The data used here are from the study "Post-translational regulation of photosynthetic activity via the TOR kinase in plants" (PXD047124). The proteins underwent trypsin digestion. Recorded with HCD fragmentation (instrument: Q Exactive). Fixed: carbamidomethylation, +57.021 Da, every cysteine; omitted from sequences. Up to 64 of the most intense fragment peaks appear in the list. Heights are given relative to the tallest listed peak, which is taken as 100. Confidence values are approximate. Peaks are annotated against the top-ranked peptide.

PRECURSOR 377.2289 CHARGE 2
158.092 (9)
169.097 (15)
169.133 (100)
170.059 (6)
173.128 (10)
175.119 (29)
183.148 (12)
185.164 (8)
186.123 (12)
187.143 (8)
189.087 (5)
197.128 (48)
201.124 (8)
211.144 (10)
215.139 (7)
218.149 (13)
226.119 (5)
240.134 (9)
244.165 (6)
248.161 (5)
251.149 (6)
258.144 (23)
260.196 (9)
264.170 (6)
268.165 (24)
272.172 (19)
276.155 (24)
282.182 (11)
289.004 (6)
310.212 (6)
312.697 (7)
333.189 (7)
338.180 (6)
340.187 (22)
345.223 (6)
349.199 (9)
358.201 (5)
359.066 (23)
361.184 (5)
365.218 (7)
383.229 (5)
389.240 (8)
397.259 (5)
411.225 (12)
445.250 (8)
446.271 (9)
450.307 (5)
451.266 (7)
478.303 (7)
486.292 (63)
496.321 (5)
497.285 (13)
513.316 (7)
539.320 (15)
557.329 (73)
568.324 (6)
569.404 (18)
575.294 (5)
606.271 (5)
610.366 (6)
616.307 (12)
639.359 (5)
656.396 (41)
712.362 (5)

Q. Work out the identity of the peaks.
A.
276.155 y2
389.240 y3
486.292 y4
557.329 y5
656.396 y6
197.128 b2
268.165 b3
365.218 b4
478.303 b5
258.144 y2-H2O
539.320 y5-H2O
169.133 a2
450.307 a5
169.097 internal AP
183.148 internal PL-CO
211.144 internal PL
282.182 internal APL
340.187 internal PLE
411.225 internal APLE

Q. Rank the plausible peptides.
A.
* PVAPLEK (confidence 95%)

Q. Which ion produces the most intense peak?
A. m/z 169.133 represents a2, namely the first 2 residues (PV), charge 1+, minus CO.

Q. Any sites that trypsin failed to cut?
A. No site was missed.